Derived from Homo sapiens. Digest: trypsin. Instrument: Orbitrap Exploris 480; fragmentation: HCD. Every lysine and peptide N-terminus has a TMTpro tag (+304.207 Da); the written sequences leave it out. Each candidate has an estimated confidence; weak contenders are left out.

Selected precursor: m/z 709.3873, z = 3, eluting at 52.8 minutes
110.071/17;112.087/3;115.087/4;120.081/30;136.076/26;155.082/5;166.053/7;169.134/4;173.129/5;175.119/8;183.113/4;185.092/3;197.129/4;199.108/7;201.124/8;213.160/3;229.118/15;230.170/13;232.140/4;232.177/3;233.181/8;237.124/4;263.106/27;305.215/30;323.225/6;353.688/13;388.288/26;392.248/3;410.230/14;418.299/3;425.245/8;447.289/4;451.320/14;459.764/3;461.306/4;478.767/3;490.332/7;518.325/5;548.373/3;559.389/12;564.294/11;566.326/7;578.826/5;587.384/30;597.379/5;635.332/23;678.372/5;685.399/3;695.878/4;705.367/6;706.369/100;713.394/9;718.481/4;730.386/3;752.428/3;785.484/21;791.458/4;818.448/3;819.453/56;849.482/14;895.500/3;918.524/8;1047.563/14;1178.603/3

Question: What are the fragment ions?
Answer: 166.053 (y1), 199.108 (y2-CH4SO), 263.106 (y2), 305.215 (intact tag), 392.248 (b1), 425.245 (y5(2+)), 564.294 (b3), 587.384 (PGK internal), 635.332 (b4), 678.372 (a5), 706.369 (b5), 752.428 (y4), 785.484 (y5-CH4SO), 791.458 (a6), 819.453 (b6), 849.482 (y5), 918.524 (b7), 1047.563 (b8), 1178.603 (b9)

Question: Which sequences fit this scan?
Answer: SGDAAIVEMVPGKPM(+15.99) (99%)

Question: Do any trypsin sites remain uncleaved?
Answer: It has none.